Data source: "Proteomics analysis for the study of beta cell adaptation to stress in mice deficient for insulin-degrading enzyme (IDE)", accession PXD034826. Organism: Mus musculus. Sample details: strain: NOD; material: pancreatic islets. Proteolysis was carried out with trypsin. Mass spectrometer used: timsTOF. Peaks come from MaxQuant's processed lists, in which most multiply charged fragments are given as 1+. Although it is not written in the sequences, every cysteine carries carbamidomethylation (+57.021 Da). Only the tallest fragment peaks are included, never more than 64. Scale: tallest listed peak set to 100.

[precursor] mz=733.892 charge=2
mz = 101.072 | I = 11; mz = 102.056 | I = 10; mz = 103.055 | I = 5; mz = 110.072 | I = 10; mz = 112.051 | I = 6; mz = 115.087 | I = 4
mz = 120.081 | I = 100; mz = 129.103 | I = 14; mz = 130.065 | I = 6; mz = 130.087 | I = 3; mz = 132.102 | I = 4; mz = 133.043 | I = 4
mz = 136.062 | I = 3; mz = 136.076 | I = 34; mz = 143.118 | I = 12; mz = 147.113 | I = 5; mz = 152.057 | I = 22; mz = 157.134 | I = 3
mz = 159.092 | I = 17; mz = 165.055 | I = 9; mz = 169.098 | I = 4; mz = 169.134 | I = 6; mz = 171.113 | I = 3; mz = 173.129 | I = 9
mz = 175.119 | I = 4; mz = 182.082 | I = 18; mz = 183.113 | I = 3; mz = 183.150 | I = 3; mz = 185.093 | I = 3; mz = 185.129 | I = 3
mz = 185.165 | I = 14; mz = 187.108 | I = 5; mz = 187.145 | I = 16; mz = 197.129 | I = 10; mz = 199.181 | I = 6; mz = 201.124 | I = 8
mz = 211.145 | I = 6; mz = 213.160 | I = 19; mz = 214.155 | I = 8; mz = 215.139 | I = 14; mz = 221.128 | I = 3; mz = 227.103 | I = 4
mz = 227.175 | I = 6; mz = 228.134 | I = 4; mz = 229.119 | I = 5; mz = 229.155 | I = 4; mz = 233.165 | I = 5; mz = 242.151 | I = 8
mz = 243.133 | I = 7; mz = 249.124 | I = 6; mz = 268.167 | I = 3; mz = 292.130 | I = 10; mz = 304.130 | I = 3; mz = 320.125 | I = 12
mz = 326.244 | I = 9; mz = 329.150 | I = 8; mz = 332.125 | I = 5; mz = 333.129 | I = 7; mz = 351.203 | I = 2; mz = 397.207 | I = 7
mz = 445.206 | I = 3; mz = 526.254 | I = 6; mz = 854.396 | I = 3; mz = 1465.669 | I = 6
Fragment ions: y1 182.082; y2 329.150; y7 854.396; b2 213.160; b3 326.244; a2 185.165; PGL internal 268.167; PGLE internal 397.207; PGLEE internal 526.254; imm E 102.056; imm F 120.081; imm Y 136.076
Peptide call: VLLLSSPGLEEFY
Assignment confidence: leaning
Neutral mass: 1465.769 Da